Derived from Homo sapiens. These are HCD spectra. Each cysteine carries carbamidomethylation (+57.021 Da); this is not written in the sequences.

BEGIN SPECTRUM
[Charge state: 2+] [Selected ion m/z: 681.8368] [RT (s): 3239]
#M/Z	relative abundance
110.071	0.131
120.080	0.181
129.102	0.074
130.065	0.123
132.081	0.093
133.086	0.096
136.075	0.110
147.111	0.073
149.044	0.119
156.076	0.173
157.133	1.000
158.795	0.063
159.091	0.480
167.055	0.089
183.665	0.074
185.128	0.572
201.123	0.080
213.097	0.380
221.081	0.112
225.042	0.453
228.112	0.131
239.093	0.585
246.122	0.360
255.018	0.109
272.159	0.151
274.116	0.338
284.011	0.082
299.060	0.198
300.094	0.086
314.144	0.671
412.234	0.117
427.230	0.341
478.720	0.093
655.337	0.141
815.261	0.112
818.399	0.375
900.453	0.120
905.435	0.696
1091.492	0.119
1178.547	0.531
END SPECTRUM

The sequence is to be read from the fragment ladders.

Precursor: m/z 681.8368; charge: 2+; neutral mass: 1361.659 Da.

Beginning at water plus a proton (19.018), read the y ions from the C-terminus:
y1 156.076: +137.058 = H
y2 213.097: +57.021 = G
y3 314.144: +101.047 = T
y4 427.230: +113.086 = L/I
y6 655.337: +228.107 = a gap that fits D + L/I, or E + V, or M + P (order open)
y7 818.399: +163.062 = Y
y8 905.435: +87.036 = S
y10 1178.547: +273.112 = a gap that fits C(+57.02) + L/I, or S + W (order open)
From: last y ion; to: whole peptide (MH+); difference: 184.12 = a gap that fits A + L/I (order open)

Starting from a proton (1.007), the b series reads from the N-terminus:
b2 185.128: +184.121 = a gap that fits A + L/I (order open)
b3 272.159: +87.031 = S

Joining the ladders at b 272.159 and y 905.435: 186.08 = W

The steps fix <184.121>SWSY<228.107>LTGH, where a mass stands for residues that they leave open. Read L as L or I.

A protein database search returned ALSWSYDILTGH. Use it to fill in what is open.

184.121 = AL (calculated 184.121)
228.107 = DI (calculated 228.111)
Peptide mass: 1361.662 Da (calculated).

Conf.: near certain, 99%
Fragment matches:
110.071,immonium H
136.075,immonium Y
156.076,y1
157.133,a2
159.091,immonium W
185.128,b2
201.123,int LS
213.097,y2
246.122,int SW-28
272.159,b3
274.116,int SW
314.144,y3
427.230,y4
655.337,y6
818.399,y7
905.435,y8
1178.547,y10